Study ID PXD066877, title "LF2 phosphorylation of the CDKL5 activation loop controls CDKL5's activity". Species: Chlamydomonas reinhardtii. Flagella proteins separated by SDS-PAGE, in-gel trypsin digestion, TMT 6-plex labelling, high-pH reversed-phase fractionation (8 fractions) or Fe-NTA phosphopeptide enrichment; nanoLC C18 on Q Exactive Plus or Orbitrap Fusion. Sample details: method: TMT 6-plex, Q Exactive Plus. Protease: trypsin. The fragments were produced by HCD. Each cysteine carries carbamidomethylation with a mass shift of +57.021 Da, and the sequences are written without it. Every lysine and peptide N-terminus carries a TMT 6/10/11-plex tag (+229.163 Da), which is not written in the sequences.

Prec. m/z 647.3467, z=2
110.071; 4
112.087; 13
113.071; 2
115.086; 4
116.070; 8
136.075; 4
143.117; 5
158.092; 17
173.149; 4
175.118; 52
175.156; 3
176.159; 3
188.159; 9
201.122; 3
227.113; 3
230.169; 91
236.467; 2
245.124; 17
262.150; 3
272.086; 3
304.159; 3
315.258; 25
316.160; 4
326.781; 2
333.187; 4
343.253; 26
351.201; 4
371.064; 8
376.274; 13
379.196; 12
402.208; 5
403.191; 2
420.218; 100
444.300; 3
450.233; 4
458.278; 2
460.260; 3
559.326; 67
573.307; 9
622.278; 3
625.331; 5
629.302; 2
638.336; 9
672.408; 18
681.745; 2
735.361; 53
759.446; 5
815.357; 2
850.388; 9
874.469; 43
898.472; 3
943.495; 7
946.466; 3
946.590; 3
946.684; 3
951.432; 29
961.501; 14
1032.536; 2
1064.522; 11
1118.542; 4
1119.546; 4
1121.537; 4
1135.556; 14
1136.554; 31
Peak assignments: 175.118 -> y1 +R; 262.150 -> y2 +S; 333.187 -> y3 +A; 420.218 -> y4 +S; 622.278 -> y6 +SD; 735.361 -> y7 +I; 850.388 -> y8 +D; 951.432 -> y9 +T; 343.253 -> b1 +I; 444.300 -> b2 +T; 559.326 -> b3 +D; 672.408 -> b4 +I; 759.446 -> b5 +S; 874.469 -> b6 +D; 961.501 -> b7 +S; 1032.536 -> b8 +A; 158.092 -> y1-NH3; 245.124 -> y2-NH3; 316.160 -> y3-NH3; 402.208 -> y4-H2O; 403.191 -> y4-NH3; 943.495 -> b7-H2O; 315.258 -> a1; 638.336 -> p-H2O^2+; 201.122 -> internal IS; 112.087 -> imm(R-NH3); 230.169 -> tag ion
Rank 1: ITDISDSASR (99%)
Modifications: only the fixed ones
Calculated monoisotopic mass: 1292.6775 Da
Precursor mass error: +1.0 ppm
Explained intensity: 75%
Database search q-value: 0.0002